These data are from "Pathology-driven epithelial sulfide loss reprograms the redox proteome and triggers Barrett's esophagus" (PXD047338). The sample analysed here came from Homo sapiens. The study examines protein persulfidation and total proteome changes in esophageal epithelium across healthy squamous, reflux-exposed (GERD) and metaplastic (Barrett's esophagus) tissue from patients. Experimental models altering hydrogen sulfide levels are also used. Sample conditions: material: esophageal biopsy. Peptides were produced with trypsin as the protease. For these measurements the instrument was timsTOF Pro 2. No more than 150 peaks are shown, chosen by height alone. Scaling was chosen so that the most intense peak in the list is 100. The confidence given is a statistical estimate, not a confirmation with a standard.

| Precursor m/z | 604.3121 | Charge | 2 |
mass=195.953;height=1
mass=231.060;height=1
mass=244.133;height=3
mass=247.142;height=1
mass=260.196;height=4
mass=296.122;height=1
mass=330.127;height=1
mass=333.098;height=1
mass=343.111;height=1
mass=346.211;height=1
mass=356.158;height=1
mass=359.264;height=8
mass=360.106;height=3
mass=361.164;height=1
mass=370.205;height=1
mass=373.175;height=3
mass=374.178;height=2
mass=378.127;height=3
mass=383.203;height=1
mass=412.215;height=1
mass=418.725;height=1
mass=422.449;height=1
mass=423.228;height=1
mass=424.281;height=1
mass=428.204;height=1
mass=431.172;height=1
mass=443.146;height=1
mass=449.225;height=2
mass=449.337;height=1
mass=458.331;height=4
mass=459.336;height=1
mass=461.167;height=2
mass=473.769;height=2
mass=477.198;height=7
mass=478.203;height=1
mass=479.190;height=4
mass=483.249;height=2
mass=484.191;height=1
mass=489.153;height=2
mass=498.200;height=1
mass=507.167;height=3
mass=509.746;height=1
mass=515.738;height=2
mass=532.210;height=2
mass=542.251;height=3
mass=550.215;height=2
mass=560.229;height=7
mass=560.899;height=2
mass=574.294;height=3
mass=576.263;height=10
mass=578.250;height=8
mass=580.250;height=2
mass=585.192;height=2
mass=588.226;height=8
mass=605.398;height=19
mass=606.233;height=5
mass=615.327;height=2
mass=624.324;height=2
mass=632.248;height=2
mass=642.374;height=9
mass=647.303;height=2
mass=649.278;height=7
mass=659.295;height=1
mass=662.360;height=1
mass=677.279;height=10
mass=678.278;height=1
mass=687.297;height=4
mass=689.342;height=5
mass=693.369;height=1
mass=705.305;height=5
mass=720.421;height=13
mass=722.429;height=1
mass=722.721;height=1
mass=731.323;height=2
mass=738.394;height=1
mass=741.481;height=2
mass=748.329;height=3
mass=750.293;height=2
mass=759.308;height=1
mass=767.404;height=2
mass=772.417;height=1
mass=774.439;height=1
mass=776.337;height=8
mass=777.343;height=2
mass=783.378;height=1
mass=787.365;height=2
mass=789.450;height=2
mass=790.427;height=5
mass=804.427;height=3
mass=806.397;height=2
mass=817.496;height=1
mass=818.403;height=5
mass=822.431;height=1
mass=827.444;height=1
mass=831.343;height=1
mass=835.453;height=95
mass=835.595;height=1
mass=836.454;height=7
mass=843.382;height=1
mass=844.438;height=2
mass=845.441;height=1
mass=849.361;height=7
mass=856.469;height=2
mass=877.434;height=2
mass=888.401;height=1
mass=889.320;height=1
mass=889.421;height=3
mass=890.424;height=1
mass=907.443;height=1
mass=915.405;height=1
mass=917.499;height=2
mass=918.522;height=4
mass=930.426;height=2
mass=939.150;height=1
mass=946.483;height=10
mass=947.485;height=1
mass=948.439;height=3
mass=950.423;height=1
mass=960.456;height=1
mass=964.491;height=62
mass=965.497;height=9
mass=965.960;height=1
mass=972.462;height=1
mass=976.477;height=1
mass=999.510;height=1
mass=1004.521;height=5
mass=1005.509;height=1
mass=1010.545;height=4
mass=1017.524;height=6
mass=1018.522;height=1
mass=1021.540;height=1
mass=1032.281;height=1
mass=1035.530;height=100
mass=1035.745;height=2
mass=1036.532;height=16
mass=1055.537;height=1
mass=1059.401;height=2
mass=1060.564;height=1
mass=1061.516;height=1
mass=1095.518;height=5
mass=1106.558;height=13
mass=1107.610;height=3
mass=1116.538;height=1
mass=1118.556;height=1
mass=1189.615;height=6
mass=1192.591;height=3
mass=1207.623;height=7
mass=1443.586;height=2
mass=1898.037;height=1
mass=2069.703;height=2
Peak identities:
260.196,y2 +LK
359.264,y3 +V
458.331,y4 +V
720.421,y6 +DF
835.453,y7 +N[Deamidated]
964.491,y8 +E
1035.530,y9 +A
1106.558,y10 +A
244.133,b3 +TAA
373.175,b4 +E
750.293,b7 +N[Deamidated]DF
849.361,b8 +V
948.439,b9 +V
1061.516,b10 +L
946.483,y8-H2O
1017.524,y9-H2O
831.343,b8-H2O
930.426,b9-H2O
1207.623,prec
231.060,N[Deamidated]D internal
247.142,FV internal
346.211,FVV internal
378.127,N[Deamidated]DF internal
477.198,N[Deamidated]DFV internal
507.167,EN[Deamidated]DF internal
459.336,y4+i
478.203,N[Deamidated]DFV internal+i
836.454,y7+i
947.485,y8-H2O+i
965.497,y8+i
1018.522,y9-H2O+i
1036.532,y9+i
First choice: TAAEN[Deamidated]DFVVLK
Probability: 99%
PTMs: deamidation on N5
Chemical formula: C54H86N12O19
Theoretical neutral mass: 1206.6132 Da
Precursor error: -3.0 ppm
Intensity explained: 58%
Species: Homo sapiens
Order not shown by the fragments: D6-F7